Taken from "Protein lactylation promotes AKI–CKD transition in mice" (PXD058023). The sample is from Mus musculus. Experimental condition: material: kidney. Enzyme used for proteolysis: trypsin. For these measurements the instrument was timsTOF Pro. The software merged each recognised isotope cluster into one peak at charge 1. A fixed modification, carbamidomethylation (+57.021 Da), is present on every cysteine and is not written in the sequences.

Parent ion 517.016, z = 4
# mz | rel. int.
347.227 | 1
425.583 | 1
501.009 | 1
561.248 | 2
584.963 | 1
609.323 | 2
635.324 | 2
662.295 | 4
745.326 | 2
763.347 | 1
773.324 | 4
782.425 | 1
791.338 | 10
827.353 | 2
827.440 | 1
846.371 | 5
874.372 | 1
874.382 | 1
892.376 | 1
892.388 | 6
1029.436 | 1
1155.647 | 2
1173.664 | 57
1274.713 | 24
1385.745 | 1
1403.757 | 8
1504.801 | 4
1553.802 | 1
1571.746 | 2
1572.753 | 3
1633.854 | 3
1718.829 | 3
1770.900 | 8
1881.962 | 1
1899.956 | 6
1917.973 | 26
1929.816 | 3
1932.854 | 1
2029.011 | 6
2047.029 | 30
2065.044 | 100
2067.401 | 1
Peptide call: FFHETETPRPK[hydroxyisobutyryl]DFLSK - 0.85
Modified residues: hydroxyisobutyrylation on K11
Formula: C96H141N23O28
Theoretical neutral mass: 2064.0316 Da
Share of listed intensity explained: 82%
Backbone bonds with an ion: 10 of 15
Protein match: NADH dehydrogenase [ubiquinone] 1 alpha subcomplex subunit 6 (Ndufa6, Q9CQZ5)
Taxon: Mus musculus
Residues whose order the peaks leave open: P8-K11, L14-K16
Matched peaks: y3 = 347.23, y5 = 609.32, y9 = 1173.66, y10 = 1274.71, y10+++ = 425.58, y11 = 1403.76, y12 = 1504.80, y13 = 1633.85, y14 = 1770.90, y15 = 1917.97, b4 = 561.25, b5 = 662.30, b6 = 791.34, b7 = 892.39, b12 = 1571.75, b13 = 1718.83, y9-H2O = 1155.65, y11-H2O = 1385.75, y15-H2O = 1899.96, b6-H2O = 773.32, b7-H2O = 874.37, a6 = 763.35, precursor = 2065.04, internal PRPK[hydroxyisobutyryl]DF = 827.44, b12 M+1 = 1572.75